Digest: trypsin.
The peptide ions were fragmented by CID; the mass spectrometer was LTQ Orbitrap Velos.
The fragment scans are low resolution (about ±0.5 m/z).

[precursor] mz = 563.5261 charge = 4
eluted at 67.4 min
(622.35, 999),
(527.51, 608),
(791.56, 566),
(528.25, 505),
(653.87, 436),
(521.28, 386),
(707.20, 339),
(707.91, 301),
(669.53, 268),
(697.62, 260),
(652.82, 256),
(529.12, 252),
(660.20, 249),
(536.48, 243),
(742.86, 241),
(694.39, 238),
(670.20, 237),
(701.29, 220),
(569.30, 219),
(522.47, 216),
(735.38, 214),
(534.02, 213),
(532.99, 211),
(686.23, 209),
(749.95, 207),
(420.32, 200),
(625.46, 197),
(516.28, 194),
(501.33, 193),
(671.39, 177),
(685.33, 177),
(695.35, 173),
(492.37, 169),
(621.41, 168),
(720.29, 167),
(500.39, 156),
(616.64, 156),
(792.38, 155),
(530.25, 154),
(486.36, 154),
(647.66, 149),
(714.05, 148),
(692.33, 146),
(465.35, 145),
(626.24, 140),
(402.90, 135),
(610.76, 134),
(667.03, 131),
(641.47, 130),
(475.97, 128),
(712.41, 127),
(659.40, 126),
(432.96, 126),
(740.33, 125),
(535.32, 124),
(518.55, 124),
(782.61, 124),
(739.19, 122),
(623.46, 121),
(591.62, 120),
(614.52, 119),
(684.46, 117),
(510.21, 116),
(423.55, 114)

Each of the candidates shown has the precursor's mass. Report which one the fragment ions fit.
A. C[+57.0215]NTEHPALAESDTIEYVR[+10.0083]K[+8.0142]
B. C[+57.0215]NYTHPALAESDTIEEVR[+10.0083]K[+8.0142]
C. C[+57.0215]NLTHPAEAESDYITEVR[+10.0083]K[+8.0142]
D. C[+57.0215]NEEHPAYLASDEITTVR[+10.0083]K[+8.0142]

D
Ion types: b and y; matched: 8 for A, 7 for B, 8 for C and 19 for D.

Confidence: 99%
Peak labels:
- 420.32: y3
- 521.28: y4
- 528.25: y14 3+
- 569.30: y10 2+
- 622.35: y5
- 623.46: y5 M+1
- 670.20: b5
- 694.39: b12 2+
- 707.20: y12 2+
- 735.38: y6
- 742.86: y13 2+
- 791.56: y14 2+